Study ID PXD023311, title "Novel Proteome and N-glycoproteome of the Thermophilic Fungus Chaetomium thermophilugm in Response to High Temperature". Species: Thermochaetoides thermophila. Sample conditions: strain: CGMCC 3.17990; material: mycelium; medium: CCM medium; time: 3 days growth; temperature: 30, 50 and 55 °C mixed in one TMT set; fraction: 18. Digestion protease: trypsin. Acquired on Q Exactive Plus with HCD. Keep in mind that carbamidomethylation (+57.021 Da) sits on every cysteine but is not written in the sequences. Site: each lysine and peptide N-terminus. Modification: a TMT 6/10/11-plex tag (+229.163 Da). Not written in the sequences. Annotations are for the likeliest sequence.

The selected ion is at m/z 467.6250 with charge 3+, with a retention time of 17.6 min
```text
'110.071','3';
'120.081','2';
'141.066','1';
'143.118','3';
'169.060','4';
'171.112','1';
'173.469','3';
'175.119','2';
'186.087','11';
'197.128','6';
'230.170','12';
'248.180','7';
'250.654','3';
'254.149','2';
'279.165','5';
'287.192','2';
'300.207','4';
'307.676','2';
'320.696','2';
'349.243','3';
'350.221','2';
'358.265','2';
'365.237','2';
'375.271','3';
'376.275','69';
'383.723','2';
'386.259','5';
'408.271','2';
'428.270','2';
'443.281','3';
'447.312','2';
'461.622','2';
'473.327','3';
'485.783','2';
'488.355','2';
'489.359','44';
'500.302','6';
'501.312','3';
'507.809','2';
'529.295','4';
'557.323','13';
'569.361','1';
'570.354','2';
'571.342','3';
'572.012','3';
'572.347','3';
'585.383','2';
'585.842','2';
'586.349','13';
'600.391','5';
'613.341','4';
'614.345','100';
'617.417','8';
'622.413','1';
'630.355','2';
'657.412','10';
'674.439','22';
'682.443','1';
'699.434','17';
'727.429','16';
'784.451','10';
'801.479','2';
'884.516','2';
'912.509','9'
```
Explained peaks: 376.275: y1, 489.359: y2, 617.417: y3, 674.439: y4, 287.192: b1, 386.259: b2, 443.281: b3, 500.302: b4, 557.323: b5, 614.345: b6, 727.429: b7, 784.451: b8, 912.509: b9, 600.391: y3-NH3, 657.412: y4-NH3, 358.265: a2, 586.349: a6, 699.434: a7, 884.516: a9, 461.622: parent-H2O+++, 143.118: internal GI-CO, 171.112: internal GI, 186.087: internal GQ, 230.170: whole tag
Best hit: GVGGGGIGQIK
P(correct): 99%
Next best: none in contention
PTMs: only the fixed ones; Calculated mass: 1399.8553 Da; Precursor error: -1.5 ppm; Protein match: Serine/threonine-protein kinase-like protein (CTHT_0055480, G0SC09); Location: 261-271; Species: Chaetomium thermophilum; Measured neutral mass: 1399.853 Da